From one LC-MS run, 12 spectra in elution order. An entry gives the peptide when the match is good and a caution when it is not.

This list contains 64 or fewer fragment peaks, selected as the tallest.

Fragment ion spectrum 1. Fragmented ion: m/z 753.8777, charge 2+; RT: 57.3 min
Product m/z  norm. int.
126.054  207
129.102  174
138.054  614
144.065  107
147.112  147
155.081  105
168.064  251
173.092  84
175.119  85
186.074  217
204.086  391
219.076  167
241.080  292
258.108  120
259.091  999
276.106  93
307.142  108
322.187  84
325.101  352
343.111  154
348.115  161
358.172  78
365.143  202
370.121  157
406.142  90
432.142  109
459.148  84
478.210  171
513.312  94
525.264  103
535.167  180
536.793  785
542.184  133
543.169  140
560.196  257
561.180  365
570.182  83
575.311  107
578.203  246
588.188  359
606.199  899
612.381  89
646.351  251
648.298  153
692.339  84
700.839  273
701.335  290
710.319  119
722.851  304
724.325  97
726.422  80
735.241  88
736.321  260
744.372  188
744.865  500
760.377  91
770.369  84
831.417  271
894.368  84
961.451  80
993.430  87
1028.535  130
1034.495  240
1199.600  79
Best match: RGSLVVNSSQGGGC[+57.0215]K via the M+1 peak
Estimated probability: 85%
Matched intensity: 14%
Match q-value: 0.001
Measured neutral mass: 1505.741 Da (M+1 peak)
Order not shown by the fragments: R1-V5, S8-Q10
Ion assignments: y1 at 147.112, y2 at 307.142, y5 at 478.210, y9 at 894.368, y10 at 993.430, b5 at 513.312, b6 at 612.381, b7 at 726.422, b10 at 1028.535, b13 at 1199.600, y1-H2O at 129.102, parent-H2O^2 at 744.372, parent-NH3^2 at 744.865

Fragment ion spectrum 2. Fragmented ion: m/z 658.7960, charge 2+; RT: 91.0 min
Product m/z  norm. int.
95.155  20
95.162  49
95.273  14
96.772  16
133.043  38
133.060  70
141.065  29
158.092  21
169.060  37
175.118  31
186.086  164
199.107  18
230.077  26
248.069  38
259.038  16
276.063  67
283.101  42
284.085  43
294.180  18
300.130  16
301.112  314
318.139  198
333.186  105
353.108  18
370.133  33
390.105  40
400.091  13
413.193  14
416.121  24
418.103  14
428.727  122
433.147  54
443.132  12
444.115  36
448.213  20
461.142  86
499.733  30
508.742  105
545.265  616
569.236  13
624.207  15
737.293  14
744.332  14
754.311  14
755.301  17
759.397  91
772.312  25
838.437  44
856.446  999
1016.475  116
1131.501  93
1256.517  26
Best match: ANDC[+57.0215]PTLPDSAR
Estimated probability: 99%
Matched intensity: 84%
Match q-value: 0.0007
Measured neutral mass: 1315.577 Da
Order not shown by the fragments: A1-N2, T6-L7, S10-A11
Ion assignments: y1 at 175.118, y3 at 333.186, y4 at 448.213, y5 at 545.265, y7 at 759.397, y8 at 856.446, y8^2 at 428.727, y9 at 1016.475, y9^2 at 508.742, y10 at 1131.501, b2 at 186.086, b3 at 301.112, b4 at 461.142, y8-H2O at 838.437, y9-H2O^2 at 499.733, b2-NH3 at 169.060, b3-H2O at 283.101, b3-NH3 at 284.085, b4-H2O at 443.132, b4-NH3 at 444.115, b7-H2O at 754.311, b7-NH3 at 755.301, a2 at 158.092, a4 at 433.147, internal-PT at 199.107, internal-ND at 230.077, internal-DC[+57.0215]-CO at 248.069, internal-DC[+57.0215] at 276.063, internal-NDC[+57.0215] at 390.105, immonium C(cam) at 133.043

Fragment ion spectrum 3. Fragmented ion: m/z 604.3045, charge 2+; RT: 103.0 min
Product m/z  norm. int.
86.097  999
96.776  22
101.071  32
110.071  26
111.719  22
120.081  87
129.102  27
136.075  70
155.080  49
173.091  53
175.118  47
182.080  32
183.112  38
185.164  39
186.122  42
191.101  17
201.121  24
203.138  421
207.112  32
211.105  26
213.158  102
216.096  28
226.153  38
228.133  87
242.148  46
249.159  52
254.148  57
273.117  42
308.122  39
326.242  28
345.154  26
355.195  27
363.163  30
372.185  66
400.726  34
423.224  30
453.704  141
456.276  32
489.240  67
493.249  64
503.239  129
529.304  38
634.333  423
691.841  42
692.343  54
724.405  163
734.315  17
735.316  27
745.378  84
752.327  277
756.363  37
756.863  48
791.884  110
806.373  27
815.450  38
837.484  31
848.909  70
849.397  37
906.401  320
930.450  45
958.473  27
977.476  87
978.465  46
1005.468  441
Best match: ANHGISGDPGVIA
Estimated probability: 65%
Measured neutral mass: 1206.594 Da
Ion assignments: y2 at 203.138, y5 at 456.276, b5 at 493.249, b8 at 752.327, b10 at 906.401, b10^2 at 453.704, b11 at 1005.468, b11^2 at 503.239, b8-H2O at 734.315, a11 at 977.476, internal-PG at 155.080, internal-IS-H2O at 183.112, internal-VI-CO at 185.164, internal-IS at 201.121, internal-VI at 213.158, internal-PGV at 254.148, immonium L/I at 86.097, immonium H at 110.071

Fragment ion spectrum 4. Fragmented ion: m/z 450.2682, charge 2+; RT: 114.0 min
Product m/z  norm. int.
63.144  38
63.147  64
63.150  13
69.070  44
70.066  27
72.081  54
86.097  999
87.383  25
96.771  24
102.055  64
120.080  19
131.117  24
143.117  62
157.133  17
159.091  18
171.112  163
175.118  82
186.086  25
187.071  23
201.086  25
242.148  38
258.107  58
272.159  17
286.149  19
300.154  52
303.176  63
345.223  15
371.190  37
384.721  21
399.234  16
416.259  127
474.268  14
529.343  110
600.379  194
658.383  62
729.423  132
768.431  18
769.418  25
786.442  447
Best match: LQELLQR
Estimated probability: 15%
Could also be: [+57.0215]-IEALLQR [15%]; [+57.0215]-IEAILQR [15%]; [+57.0215]-LEALIQR [15%]
Measured neutral mass: 898.522 Da
Ion assignments, taking the likeliest candidate: y1 at 175.118, y2 at 303.176, y3 at 416.259, y4 at 529.343, y5 at 658.383, y6 at 786.442, b2 at 242.148, b3 at 371.190, y2-NH3 at 286.149, y3-NH3 at 399.234, y6-H2O at 768.431, y6-NH3 at 769.418, y6-H2O^2 at 384.721, internal-QE at 258.107, immonium L/I at 86.097, immonium E at 102.055

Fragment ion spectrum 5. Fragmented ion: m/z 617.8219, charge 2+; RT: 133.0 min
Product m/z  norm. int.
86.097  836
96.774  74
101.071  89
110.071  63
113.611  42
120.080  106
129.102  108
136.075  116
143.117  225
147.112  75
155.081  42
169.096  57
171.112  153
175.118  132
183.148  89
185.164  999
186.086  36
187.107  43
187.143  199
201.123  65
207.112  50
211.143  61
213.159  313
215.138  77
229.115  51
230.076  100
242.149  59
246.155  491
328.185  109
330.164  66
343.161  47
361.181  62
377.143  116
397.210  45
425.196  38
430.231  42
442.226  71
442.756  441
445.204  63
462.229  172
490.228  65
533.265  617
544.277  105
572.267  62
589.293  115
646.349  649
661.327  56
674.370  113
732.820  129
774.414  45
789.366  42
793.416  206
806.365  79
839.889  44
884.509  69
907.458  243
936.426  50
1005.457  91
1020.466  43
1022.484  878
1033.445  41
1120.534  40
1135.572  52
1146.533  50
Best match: VIDNFIATDAR
Estimated probability: 90%
Matched intensity: 68%
Measured neutral mass: 1233.629 Da
Order not shown by the fragments: none
Ion assignments: y1 at 175.118, y2 at 246.155, y3 at 361.181, y4 at 462.229, y5 at 533.265, y6 at 646.349, y7 at 793.416, y7^2 at 397.210, y8 at 907.458, y9 at 1022.484, y10 at 1135.572, b2 at 213.159, b3 at 328.185, b4 at 442.226, b5 at 589.293, y4-NH3 at 445.204, y9-NH3 at 1005.457, b5-NH3 at 572.267, a2 at 185.164, internal-ID-CO at 201.123, internal-ID at 229.115, internal-DN at 230.076, internal-IDN at 343.161, internal-DNF at 377.143, internal-IDNF at 490.228, immonium L/I at 86.097, immonium F at 120.080

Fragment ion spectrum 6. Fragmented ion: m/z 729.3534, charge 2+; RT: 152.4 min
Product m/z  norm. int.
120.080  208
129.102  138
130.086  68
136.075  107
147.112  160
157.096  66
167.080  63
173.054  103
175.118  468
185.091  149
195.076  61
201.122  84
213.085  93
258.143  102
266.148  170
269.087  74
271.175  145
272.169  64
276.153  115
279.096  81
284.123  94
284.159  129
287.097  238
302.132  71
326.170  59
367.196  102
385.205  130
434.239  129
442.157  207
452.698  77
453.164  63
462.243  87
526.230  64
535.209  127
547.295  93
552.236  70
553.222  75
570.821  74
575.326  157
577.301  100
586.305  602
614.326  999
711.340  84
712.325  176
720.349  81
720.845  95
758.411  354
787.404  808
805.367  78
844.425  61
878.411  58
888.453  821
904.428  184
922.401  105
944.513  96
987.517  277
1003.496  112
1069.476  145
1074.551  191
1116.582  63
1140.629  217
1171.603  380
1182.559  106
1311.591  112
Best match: no confident match
Measured neutral mass: 1456.692 Da

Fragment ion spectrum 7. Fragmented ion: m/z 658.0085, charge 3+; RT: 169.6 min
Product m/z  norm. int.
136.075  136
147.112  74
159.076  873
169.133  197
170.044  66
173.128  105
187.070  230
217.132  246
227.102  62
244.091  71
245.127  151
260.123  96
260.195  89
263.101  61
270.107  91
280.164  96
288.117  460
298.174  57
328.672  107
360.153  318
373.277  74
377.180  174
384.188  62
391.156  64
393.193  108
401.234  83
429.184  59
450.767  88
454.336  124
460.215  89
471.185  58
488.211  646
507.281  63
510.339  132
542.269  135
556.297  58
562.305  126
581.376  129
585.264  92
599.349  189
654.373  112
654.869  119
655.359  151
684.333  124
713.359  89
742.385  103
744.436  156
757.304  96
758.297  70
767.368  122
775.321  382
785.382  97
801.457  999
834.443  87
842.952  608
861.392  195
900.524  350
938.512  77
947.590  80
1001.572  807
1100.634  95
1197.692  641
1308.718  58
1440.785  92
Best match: SGE[+14.0157]PFDQPVTVGYAHILK
Estimated probability: 55%
Measured neutral mass: 1971.004 Da
Ion assignments: y1 at 147.112, y2 at 260.195, y3 at 373.277, y4 at 510.339, y5 at 581.376, y6 at 744.436, y7 at 801.457, y7^2 at 401.234, y8 at 900.524, y8^2 at 450.767, y9 at 1001.572, y10 at 1100.634, y11 at 1197.692, y11^2 at 599.349, y13 at 1440.785, y15^2 at 842.952, y15^3 at 562.305, b3 at 288.117, b7 at 775.321, y12-NH3 at 1308.718, y12-H2O^2 at 654.373, y12-NH3^2 at 654.869, y15-NH3^2 at 834.443, b3-H2O at 270.107, b7-H2O at 757.304, b7-NH3 at 758.297, a3 at 260.123, internal-PF-CO at 217.132, internal-DQ at 244.091, internal-PF at 245.127, internal-FD at 263.101, internal-PVT-H2O at 280.164, internal-PVT at 298.174, internal-PFD at 360.153, internal-FDQ at 391.156, internal-GYAH at 429.184, internal-PFDQ at 488.211, internal-PFDQP at 585.264, internal-PFDQPV at 684.333, immonium Y at 136.075

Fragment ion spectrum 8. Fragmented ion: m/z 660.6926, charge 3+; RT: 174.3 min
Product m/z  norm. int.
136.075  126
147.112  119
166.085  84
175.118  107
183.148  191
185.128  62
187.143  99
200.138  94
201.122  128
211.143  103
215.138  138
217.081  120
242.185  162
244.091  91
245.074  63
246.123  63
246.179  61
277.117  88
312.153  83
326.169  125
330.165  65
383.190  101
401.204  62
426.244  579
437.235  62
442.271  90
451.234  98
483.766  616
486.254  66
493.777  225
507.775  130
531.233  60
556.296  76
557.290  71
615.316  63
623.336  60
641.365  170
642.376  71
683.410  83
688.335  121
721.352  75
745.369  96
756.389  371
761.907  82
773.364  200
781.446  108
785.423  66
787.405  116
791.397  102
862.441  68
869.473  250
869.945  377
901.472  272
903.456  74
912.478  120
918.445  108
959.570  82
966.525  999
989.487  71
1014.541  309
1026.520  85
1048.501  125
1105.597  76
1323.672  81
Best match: unidentified
Measured neutral mass: 1979.056 Da

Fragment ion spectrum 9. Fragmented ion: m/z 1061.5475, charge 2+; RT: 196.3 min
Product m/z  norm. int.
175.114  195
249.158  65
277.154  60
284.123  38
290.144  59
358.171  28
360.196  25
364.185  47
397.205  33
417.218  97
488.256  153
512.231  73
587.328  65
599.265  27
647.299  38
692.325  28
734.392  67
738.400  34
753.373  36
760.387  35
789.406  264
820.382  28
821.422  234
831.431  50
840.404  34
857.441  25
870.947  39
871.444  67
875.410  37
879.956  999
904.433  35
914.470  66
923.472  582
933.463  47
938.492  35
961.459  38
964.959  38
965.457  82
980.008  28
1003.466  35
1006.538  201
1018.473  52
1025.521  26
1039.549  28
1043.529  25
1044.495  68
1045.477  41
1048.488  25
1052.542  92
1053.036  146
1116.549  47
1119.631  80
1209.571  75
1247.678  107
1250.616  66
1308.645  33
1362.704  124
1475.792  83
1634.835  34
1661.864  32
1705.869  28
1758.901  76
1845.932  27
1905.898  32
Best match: YLSPGELDQIK[+57.0215]SFVAGGQR
Estimated probability: 90%
Matched intensity: 73%
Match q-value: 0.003
Measured neutral mass: 2121.080 Da
Order not shown by the fragments: G5-E6, G17-R19
Ion assignments: y3 at 360.196, y4 at 417.218, y5 at 488.256, y6 at 587.328, y7 at 734.392, y8 at 821.422, y9 at 1006.538, y10 at 1119.631, y11 at 1247.678, y12 at 1362.704, y13 at 1475.792, y13^2 at 738.400, y15 at 1661.864, y15^2 at 831.431, y16 at 1758.901, y16^2 at 879.956, y17 at 1845.932, y17^2 at 923.472, y18^2 at 980.008, b2 at 277.154, b3 at 364.185, b6 at 647.299, b7 at 760.387, b8 at 875.410, b9 at 1003.466, b10 at 1116.549, b14 at 1634.835, b15 at 1705.869, y16-H2O^2 at 870.947, y16-NH3^2 at 871.444, y17-H2O^2 at 914.470, a2 at 249.158, parent-H2O^2 at 1052.542, parent-NH3^2 at 1053.036, internal-PGE at 284.123, internal-PGEL at 397.205, internal-PGELD at 512.231

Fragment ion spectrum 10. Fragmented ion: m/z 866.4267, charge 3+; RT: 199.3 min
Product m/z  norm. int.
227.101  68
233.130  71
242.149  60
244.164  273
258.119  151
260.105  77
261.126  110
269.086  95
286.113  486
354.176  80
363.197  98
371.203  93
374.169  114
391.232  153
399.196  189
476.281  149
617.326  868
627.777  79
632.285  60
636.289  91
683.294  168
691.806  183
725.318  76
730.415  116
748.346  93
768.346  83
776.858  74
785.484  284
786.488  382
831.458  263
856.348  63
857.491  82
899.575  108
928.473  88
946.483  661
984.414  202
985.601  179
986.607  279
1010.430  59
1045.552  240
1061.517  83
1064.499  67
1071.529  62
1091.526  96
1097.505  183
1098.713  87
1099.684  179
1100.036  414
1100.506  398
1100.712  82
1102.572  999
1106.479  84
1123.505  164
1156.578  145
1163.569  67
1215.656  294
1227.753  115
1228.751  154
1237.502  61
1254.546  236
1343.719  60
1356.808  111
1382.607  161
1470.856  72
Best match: EGDVKGSSNAGVMQLGVDTLPEFPK plus a sodium ion in place of a proton (+21.982 Da), site not determined
Estimated probability: 40%
Measured neutral mass: 2596.258 Da
Ion assignments: y2 at 244.164, y3 at 391.232, y5 at 617.326, y6 at 730.415, y7 at 831.458, y8 at 946.483, y9 at 1045.552, y10 at 1102.572, y11 at 1215.656, y12 at 1343.719, b12 at 1123.505, b13 at 1254.546, b13^2 at 627.777, b14 at 1382.607, b14^2 at 691.806, b15^2 at 748.346, b16^2 at 776.858, y8-H2O at 928.473, b12-NH3 at 1106.479, b13-NH3 at 1237.502, b14-NH3^2 at 683.294, b16-NH3^2 at 768.346, internal-PE at 227.101, internal-QL at 242.149, internal-MQ at 260.105, internal-PEF at 374.169

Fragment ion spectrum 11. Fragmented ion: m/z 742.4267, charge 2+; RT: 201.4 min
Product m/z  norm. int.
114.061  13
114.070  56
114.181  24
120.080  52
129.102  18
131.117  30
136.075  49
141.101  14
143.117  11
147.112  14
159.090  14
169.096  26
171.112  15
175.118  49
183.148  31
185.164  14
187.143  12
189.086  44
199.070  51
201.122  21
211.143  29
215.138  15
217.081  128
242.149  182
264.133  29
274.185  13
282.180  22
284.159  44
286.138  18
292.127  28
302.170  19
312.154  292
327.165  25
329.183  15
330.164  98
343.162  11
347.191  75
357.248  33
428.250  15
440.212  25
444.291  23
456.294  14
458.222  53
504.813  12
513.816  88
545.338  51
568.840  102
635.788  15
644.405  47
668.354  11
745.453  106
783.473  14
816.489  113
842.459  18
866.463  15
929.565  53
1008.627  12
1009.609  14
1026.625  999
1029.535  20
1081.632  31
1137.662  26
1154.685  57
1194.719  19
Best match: no peptide assigned
Measured neutral mass: 1482.839 Da

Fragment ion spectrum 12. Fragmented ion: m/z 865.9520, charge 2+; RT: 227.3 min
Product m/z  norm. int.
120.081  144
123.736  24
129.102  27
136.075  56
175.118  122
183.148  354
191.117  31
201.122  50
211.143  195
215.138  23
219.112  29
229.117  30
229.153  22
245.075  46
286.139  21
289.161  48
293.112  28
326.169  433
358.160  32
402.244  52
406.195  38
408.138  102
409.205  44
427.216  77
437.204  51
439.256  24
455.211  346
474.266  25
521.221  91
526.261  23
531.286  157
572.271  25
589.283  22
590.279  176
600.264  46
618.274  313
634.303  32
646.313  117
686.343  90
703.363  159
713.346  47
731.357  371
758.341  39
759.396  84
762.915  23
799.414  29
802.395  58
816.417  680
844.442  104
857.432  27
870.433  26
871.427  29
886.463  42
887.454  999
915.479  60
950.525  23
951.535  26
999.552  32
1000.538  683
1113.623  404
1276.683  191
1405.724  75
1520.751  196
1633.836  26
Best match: PLDEYLIAGLDEINR
Estimated probability: 99%
Matched intensity: 89%
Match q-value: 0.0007
Measured neutral mass: 1729.889 Da
Order not shown by the fragments: none
Ion assignments: y1 at 175.118, y2 at 289.161, y3 at 402.244, y4 at 531.286, y5 at 646.313, y6 at 759.396, y7 at 816.417, y8 at 887.454, y9 at 1000.538, y10 at 1113.623, y11 at 1276.683, y12 at 1405.724, y12^2 at 703.363, y13 at 1520.751, y14 at 1633.836, b2 at 211.143, b3 at 326.169, b4 at 455.211, b5 at 618.274, b6 at 731.357, b7 at 844.442, b8 at 915.479, y8-NH3 at 870.433, b4-H2O at 437.204, b5-H2O at 600.264, b6-H2O at 713.346, a2 at 183.148, a4 at 427.216, a5 at 590.279, parent-NH3^2 at 857.432, internal-LD-CO at 201.122, internal-LD at 229.117, internal-DE at 245.075, internal-GLD at 286.139, internal-EY at 293.112, internal-LDE at 358.160, internal-EYL at 406.195, internal-DEY at 408.138, internal-LDEY at 521.221, immonium Y at 136.075

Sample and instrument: The proteins had been digested by trypsin. Peptides were fragmented with HCD and the spectra were recorded on Q Exactive.